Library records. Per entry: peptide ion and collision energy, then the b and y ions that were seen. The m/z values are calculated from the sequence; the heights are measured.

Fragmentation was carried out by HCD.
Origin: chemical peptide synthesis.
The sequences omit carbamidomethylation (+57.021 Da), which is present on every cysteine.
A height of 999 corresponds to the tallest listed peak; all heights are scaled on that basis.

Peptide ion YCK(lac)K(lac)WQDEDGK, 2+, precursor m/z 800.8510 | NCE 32
1. 147.1128 | 234 = y1
2. 204.1343 | 403 = y2
3. 319.1612 | 463 = y3
4. 448.2038 | 163 = y4
5. 563.2308 | 188 = y5
6. 639.3041 | 61 = y9^2+
7. 691.2893 | 361 = y6
8. 727.7983 | 13 = b10^2+
9. 877.3687 | 999 = y7
10. 910.4128 | 55 = b5
11. 1077.4847 | 410 = y8
12. 1277.6008 | 250 = y9

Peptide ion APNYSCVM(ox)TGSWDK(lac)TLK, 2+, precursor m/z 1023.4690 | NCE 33
1. 147.1128 | 437 = y1
2. 169.0972 | 347 = b2
3. 260.1969 | 256 = y2
4. 283.1401 | 649 = b3
5. 361.2445 | 525 = y3
6. 446.2034 | 473 = b4
7. 533.2354 | 217 = b5
8. 561.3607 | 999 = y4
9. 676.3876 | 490 = y5
10. 862.4669 | 448 = y6
11. 949.4989 | 318 = y7
12. 1107.5681 | 951 = y9
13. 1254.6035 | 696 = y10
14. 1353.6719 | 317 = y11

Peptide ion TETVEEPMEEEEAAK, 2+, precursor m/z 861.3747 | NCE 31
1. 147.1128 | 260 = y1
2. 218.1499 | 671 = y2
3. 231.0975 | 795 = b2
4. 289.1870 | 31 = y3
5. 332.1452 | 521 = b3
6. 403.1823 | 144 = y7^2+
7. 418.2296 | 125 = y4
8. 468.7026 | 64 = y8^2+
9. 517.2289 | 89 = y9^2+
10. 547.2722 | 279 = y5
11. 560.2562 | 74 = b5
12. 676.3148 | 85 = y6
13. 695.8058 | 52 = y12^2+
14. 746.3296 | 31 = y13^2+
15. 1033.4507 | 999 = y9
16. 1162.4933 | 128 = y10
17. 1291.5359 | 300 = y11
18. 1390.6042 | 66 = y12
19. 1491.6520 | 55 = y13

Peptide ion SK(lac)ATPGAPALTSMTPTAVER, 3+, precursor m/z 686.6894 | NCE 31
1. 175.1190 | 69 = y1
2. 180.0999 | 2 = b3^2+
3. 279.1501 | 16 = b5^2+
4. 288.1554 | 44 = b2
5. 304.1616 | 21 = y2
6. 307.6609 | 2 = b6^2+
7. 336.6874 | 37 = y6^2+
8. 343.1794 | 47 = b7^2+
9. 359.1925 | 52 = b3
10. 391.7058 | 36 = b8^2+
11. 427.2243 | 32 = b9^2+
12. 460.2402 | 36 = b4
13. 474.2671 | 8 = y4
14. 546.7713 | 17 = y10^2+
15. 557.2930 | 33 = b5
16. 575.3148 | 6 = y5
17. 577.8062 | 6 = b12^2+
18. 614.3144 | 11 = b6
19. 672.3675 | 64 = y6
20. 685.3515 | 36 = b7
21. 687.3583 | 999 = y13^2+
22. 722.8768 | 16 = y14^2+
23. 751.3876 | 12 = y15^2+
24. 773.4152 | 66 = y7
25. 792.9005 | 5 = b16^2+
26. 828.4191 | 1 = b17^2+
27. 850.4378 | 1 = y17^2+
28. 853.4414 | 21 = b9
29. 877.9533 | 3 = b18^2+
30. 904.4557 | 23 = y8
31. 991.4877 | 44 = y9
32. 1092.5354 | 42 = y10
33. 1205.6195 | 12 = y11
34. 1285.6456 | 4 = b13
35. 1373.7094 | 3 = y13
36. 1598.8207 | 3 = y16

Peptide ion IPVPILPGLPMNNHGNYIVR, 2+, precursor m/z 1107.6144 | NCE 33
1. 175.1190 | 139 = y1
2. 211.1441 | 510 = b2
3. 310.2125 | 112 = b3
4. 407.2653 | 155 = b4
5. 520.3494 | 142 = b5
6. 657.8222 | 69 = y11^2+
7. 791.4014 | 376 = y14^2+
8. 847.9434 | 148 = y15^2+
9. 953.0118 | 85 = y17^2+
10. 1314.6372 | 561 = y11
11. 1484.7427 | 96 = y13
12. 1581.7954 | 999 = y14
13. 1694.8795 | 138 = y15
14. 1905.0164 | 133 = y17

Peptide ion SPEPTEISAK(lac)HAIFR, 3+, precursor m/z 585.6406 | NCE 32
1. 175.1190 | 651 = y1
2. 185.0921 | 758 = b2
3. 314.1347 | 350 = b3
4. 322.1874 | 258 = y2
5. 411.1874 | 203 = b4
6. 422.2454 | 51 = y6^2+
7. 435.2714 | 96 = y3
8. 457.7640 | 81 = y7^2+
9. 501.2800 | 424 = y8^2+
10. 506.3085 | 156 = y4
11. 557.8220 | 176 = y9^2+
12. 622.3433 | 180 = y10^2+
13. 641.2777 | 40 = b6
14. 643.3674 | 332 = y5
15. 672.8671 | 202 = y11^2+
16. 721.3936 | 999 = y12^2+
17. 754.3618 | 30 = b7
18. 785.9149 | 152 = y13^2+
19. 790.9014 | 18 = b14^2+
20. 834.4412 | 14 = y14^2+
21. 841.3938 | 26 = b8
22. 843.4835 | 129 = y6
23. 914.5207 | 182 = y7
24. 1001.5527 | 469 = y8
25. 1112.5470 | 4 = b10
26. 1114.6367 | 76 = y9
27. 1249.6060 | 14 = b11
28. 1344.7271 | 21 = y11

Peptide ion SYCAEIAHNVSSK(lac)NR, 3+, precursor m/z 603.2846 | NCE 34
1. 175.1190 | 136 = y1
2. 251.1026 | 254 = b2
3. 289.1619 | 65 = y2
4. 489.2780 | 58 = y3
5. 507.2598 | 480 = y8^2+
6. 542.7783 | 264 = y9^2+
7. 576.3100 | 212 = y4
8. 599.3204 | 231 = y10^2+
9. 663.3420 | 772 = y5
10. 663.8417 | 234 = y11^2+
11. 699.3602 | 557 = y12^2+
12. 762.4105 | 431 = y6
13. 876.4534 | 999 = y7
14. 1013.5123 | 704 = y8
15. 1084.5494 | 678 = y9
16. 1197.6334 | 130 = y10
17. 1326.6760 | 79 = y11
18. 1397.7131 | 13 = y12

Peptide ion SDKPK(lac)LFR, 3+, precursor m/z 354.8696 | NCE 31
1. 161.5973 | 19 = y2^2+
2. 166.0842 | 19 = b3^2+
3. 175.1190 | 323 = y1
4. 203.0663 | 145 = b2
5. 314.6687 | 48 = b5^2+
6. 318.1974 | 86 = y4^2+
7. 322.1874 | 461 = y2
8. 331.1612 | 20 = b3
9. 366.7238 | 998 = y5^2+
10. 371.2107 | 26 = b6^2+
11. 430.7713 | 723 = y6^2+
12. 435.2714 | 345 = y3
13. 488.2847 | 462 = y7^2+
14. 628.3301 | 57 = b5
15. 635.3875 | 153 = y4
16. 732.4403 | 999 = y5
17. 741.4141 | 3 = b6

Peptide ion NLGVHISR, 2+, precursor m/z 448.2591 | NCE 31
1. 175.1190 | 203 = y1
2. 228.1343 | 421 = b2
3. 256.6506 | 241 = y4^2+
4. 262.1510 | 112 = y2
5. 285.1557 | 190 = b3
6. 306.1848 | 50 = y5^2+
7. 334.6956 | 241 = y6^2+
8. 375.2350 | 211 = y3
9. 384.2242 | 19 = b4
10. 391.2376 | 323 = y7^2+
11. 512.2939 | 554 = y4
12. 521.2831 | 36 = b5
13. 611.3624 | 143 = y5
14. 634.3671 | 7 = b6
15. 668.3839 | 999 = y6
16. 721.3992 | 2 = b7
17. 781.4679 | 72 = y7

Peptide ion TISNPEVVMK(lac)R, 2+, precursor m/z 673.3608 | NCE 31
1. 175.1190 | 722 = y1
2. 215.1390 | 699 = b2
3. 302.1711 | 212 = b3
4. 375.2350 | 80 = y2
5. 416.2140 | 56 = b4
6. 465.7575 | 409 = y7^2+
7. 506.2755 | 303 = y3
8. 522.7789 | 15 = y8^2+
9. 605.3439 | 267 = y4
10. 642.3093 | 117 = b6
11. 704.4124 | 253 = y5
12. 741.3777 | 39 = b7
13. 930.5077 | 999 = y7
14. 1044.5507 | 87 = y8
15. 1131.5826 | 452 = y9

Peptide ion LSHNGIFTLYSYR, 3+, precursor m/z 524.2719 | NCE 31
1. 175.1190 | 405 = y1
2. 201.1234 | 132 = b2
3. 226.6162 | 3 = b4^2+
4. 255.1270 | 12 = b5^2+
5. 294.6425 | 37 = y4^2+
6. 311.6690 | 3 = b6^2+
7. 338.1823 | 91 = y2
8. 425.2143 | 541 = y3
9. 435.7271 | 25 = b8^2+
10. 452.2252 | 44 = b4
11. 475.2425 | 159 = y7^2+
12. 509.2467 | 155 = b5
13. 588.2776 | 999 = y4
14. 622.3307 | 180 = b6
15. 701.3617 | 315 = y5
16. 729.3622 | 6 = y12^2+
17. 769.3992 | 75 = b7
18. 802.4094 | 170 = y6
19. 870.4468 | 85 = b8
20. 983.5309 | 20 = b9